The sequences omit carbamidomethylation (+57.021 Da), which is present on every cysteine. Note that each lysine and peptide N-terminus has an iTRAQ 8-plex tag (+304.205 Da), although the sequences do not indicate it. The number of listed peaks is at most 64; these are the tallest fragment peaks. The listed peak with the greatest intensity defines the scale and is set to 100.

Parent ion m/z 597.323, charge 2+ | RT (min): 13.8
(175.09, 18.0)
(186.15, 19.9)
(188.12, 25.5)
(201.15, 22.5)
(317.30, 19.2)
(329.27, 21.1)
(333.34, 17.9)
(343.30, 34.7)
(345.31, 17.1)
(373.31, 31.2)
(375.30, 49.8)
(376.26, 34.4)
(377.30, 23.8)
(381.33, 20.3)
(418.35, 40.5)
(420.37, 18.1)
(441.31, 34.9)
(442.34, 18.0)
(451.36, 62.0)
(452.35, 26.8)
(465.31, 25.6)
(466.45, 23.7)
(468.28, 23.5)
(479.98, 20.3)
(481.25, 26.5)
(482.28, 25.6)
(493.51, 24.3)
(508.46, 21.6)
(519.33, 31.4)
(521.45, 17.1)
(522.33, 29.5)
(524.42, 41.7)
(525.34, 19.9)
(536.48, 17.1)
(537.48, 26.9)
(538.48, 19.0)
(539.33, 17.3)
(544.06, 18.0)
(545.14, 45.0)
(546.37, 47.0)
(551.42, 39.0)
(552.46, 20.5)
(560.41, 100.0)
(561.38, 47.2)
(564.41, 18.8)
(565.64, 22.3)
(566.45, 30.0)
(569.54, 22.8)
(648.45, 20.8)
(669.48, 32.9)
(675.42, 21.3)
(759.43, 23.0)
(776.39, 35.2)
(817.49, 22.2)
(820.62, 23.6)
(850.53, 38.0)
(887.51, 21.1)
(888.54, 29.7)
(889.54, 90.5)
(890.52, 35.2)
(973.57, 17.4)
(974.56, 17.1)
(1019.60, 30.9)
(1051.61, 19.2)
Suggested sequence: LQETQDR (good, 90%)
Elemental formula: C42[13C]7H84N15[15N]O18
Matched intensity: 16%
Cleavages seen: 4 of 6
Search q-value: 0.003
Order taken from the database: T4-D6
Peaks accounted for: 546.37 = b2; 418.35 = b1 or y3; 776.39 = y6; 519.33 = y4; 1019.60 = b6; 759.43 = b4-NH3; 675.42 = b3; 887.51 = b5-NH3; 648.45 = y5; 175.09 = y1

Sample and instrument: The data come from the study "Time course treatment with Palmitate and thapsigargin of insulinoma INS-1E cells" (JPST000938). Sample species: Rattus rattus. Experimental condition: material: INS-1E insulinoma cells; strain: INS-1E. The protease used was trypsin. Acquisition: CID on LTQ Orbitrap Velos. Fragment m/z values are accurate only to about 0.5.